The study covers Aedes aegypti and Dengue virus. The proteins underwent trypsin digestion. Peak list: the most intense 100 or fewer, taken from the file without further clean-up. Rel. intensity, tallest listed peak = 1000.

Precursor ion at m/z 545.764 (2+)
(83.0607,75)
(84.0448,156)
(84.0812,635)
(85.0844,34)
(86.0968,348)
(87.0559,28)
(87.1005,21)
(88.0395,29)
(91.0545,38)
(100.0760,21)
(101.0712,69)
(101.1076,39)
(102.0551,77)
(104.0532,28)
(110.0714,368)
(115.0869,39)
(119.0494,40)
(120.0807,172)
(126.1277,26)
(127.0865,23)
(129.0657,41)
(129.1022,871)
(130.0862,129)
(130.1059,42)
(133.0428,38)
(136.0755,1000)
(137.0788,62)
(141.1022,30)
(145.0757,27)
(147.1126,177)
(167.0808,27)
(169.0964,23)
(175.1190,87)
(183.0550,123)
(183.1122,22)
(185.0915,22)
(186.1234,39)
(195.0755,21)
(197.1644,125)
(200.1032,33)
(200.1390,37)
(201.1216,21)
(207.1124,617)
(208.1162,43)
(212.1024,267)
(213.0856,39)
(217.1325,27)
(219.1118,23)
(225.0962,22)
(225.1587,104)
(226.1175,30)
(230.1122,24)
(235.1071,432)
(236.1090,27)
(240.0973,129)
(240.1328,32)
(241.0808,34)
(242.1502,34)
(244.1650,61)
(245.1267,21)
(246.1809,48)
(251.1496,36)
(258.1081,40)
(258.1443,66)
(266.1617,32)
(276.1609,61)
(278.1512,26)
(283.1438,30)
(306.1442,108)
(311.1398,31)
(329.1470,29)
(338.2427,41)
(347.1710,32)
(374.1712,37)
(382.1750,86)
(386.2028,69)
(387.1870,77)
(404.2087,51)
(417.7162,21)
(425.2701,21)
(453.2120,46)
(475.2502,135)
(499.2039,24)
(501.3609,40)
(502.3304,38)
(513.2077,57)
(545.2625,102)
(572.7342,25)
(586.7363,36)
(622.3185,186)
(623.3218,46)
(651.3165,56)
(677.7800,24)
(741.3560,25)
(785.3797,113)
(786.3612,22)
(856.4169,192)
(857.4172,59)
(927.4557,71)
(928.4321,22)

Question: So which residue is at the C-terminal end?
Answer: Lysine, K.

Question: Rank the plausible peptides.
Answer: YAAYFAQEK, confident, 99%

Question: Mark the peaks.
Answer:
84.0448 immonium E-H2O
84.0812 immonium K-NH3
85.0844 immonium K-NH3 13C
101.0712 immonium Q
101.1076 immonium K
102.0551 immonium E
120.0807 immonium F
129.1022 y1-H2O
130.0862 y1-NH3
130.1059 y1-H2O 13C
136.0755 immonium Y
137.0788 immonium Y 13C
147.1126 y1
207.1124 a2
208.1162 a2 13C
235.1071 b2
236.1090 b2 13C
258.1443 y2-H2O
278.1512 a3
306.1442 b3
329.1470 internal-AQE
347.1710 internal-FAQ
382.1750 internal-AYF
386.2028 y3-H2O
387.1870 y3-NH3
404.2087 y3
453.2120 internal-AAYF
475.2502 y4
622.3185 y5
623.3218 y5 13C
785.3797 y6
856.4169 y7
857.4172 y7 13C
927.4557 y8

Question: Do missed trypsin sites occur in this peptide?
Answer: No site was missed.